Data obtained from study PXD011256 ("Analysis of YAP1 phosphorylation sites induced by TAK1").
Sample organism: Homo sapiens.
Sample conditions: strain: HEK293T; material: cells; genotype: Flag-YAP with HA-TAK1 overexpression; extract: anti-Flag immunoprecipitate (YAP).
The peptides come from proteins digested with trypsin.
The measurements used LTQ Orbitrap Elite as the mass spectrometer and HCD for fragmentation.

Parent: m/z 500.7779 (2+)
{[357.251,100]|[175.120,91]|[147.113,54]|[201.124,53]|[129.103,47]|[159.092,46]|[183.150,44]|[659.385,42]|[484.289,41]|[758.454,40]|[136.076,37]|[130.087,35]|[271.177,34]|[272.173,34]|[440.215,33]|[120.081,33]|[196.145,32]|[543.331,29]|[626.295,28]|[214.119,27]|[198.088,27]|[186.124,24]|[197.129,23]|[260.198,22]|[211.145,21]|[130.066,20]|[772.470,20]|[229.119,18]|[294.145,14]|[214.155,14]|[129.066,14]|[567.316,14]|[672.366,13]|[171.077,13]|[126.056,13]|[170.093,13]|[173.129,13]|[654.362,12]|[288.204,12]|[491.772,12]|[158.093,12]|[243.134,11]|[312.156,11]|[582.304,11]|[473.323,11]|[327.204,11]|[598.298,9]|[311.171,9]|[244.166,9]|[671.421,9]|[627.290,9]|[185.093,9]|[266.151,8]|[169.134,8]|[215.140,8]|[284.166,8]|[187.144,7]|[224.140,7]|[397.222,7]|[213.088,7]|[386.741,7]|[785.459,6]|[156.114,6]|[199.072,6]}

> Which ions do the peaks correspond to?
y(1)-H2O+ 129.103; y(1)-NH3+ 130.087; y(1)+ 147.113; Imm-W 159.092; b(2)-H2O+ 198.088; b(2)-NH3+ 199.072; y(2)+ 260.198; y(4)++ 272.173; b(3)-H2O+ 311.171; b(3)-NH3+ 312.156; y(3)+ 357.251; internal WPL 397.222; b(4)-H2O+ 440.215; prec-H2O++ 491.772; y(4)+ 543.331; b(5)-H2O+ 626.295; y(5)-H2O+ 654.362; y(6)+ 785.459

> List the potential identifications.
QSIEWPLK
Probability: 0.99

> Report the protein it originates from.
ATPase family gene 2 protein homolog B (AFG2B, Q9BVQ7), residues 478 to 485.

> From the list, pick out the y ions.
y1, y2, y3, y4 and y6.

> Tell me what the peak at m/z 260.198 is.
m/z 260.198 corresponds to y(2)+, i.e. the last 2 residues (LK), charge 1+.